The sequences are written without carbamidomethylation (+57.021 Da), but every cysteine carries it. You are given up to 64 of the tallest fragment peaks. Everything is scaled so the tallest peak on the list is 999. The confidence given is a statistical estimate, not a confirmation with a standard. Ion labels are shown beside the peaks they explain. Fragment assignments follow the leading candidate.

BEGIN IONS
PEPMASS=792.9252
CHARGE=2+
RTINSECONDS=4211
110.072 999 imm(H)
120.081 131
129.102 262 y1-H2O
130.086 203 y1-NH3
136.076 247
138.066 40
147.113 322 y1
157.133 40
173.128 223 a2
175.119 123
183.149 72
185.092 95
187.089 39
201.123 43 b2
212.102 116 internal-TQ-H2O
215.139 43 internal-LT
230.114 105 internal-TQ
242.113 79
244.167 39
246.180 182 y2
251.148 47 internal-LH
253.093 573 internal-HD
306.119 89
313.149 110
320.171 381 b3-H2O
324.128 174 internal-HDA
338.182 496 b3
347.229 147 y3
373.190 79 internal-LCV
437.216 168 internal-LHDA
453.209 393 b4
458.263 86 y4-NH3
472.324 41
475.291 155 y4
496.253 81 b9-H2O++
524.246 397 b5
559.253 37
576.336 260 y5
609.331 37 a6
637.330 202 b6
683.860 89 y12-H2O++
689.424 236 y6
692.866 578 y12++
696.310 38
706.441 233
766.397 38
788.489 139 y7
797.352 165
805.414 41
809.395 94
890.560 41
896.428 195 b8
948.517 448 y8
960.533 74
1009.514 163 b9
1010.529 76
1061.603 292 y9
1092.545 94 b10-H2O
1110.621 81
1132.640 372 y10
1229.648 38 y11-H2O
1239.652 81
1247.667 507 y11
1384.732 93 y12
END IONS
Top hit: SLHDALCVLTQTVK
Match confidence: 0.99
Molecular formula: C68H117N19O22S
Calculated mass: 1583.8341 Da
Mass error: +1.1 ppm
Bonds covered: 12 of 13
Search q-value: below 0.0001
Source protein: CCT-beta (DPMN_052626, A0A9D4CLM0)
Organism: Dreissena polymorpha
Order not fixed by the main ion series: S1-L2

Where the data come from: Derived from Dreissena polymorpha. Proteolytic enzyme: trypsin. Tandem mass spectra were obtained on Q Exactive.